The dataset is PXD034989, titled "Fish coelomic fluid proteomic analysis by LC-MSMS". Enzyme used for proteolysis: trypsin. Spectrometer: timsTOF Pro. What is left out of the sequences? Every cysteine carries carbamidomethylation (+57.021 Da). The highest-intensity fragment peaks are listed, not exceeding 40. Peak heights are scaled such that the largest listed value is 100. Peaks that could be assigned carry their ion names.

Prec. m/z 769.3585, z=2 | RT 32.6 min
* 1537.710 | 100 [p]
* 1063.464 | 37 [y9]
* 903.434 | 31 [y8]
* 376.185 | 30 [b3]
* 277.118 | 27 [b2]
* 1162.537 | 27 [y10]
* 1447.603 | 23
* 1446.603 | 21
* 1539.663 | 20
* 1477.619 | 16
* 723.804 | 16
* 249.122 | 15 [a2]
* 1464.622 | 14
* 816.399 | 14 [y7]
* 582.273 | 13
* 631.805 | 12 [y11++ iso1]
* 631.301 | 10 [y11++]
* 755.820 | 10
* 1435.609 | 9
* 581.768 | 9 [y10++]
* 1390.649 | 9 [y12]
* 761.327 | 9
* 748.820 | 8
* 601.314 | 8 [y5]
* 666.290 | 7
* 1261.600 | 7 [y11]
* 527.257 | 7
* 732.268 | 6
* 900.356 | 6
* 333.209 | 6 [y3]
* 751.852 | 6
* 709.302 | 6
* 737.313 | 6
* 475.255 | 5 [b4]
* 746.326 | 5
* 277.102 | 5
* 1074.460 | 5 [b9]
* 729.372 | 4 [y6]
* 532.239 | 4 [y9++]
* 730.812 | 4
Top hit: FEVVCSSQHMSVK 99%
Modified residues: only the fixed ones
Precursor mass error: -2.6 ppm
Matched intensity: 62%
Bonds covered: 10 of 12
Order taken from the database: S11-K13